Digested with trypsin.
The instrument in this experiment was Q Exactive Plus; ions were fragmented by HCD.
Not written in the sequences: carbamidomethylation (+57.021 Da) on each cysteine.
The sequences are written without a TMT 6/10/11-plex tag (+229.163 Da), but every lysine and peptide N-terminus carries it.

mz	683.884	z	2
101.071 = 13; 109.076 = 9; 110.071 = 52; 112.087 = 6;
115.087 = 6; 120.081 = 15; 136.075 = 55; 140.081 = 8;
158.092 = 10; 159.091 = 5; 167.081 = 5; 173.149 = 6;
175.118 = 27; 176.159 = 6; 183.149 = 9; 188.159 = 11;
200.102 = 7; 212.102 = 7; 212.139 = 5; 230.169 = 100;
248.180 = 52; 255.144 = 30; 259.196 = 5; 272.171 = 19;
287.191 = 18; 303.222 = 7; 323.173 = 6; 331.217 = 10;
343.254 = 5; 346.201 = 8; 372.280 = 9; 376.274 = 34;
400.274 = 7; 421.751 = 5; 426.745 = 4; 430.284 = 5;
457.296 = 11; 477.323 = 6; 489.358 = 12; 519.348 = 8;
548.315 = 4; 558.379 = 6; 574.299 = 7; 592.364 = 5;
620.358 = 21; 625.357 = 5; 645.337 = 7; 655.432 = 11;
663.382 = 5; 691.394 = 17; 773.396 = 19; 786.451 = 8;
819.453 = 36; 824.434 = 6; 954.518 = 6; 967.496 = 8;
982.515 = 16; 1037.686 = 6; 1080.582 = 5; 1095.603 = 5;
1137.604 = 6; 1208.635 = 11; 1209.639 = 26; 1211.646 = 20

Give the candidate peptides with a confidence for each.
* GLGYAQYLPR (firm)

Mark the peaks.
y1 (175.118), y2 (272.171), y4 (548.315), y8 (967.496), y9 (1080.582), b1 (287.191), b2 (400.274), b3 (457.296), b4 (620.358), b5 (691.394), b6 (819.453), b7 (982.515), b8 (1095.603), y1-NH3 (158.092), y2-NH3 (255.144), a1 (259.196), a2 (372.280), a4 (592.364), a7 (954.518), Q immonium (101.071), R-NH3 immonium (112.087), Y immonium (136.075), whole tag (230.169)

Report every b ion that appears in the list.
b1, b2, b3, b4, b5, b6, b7 and b8.

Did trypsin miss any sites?
No missed sites.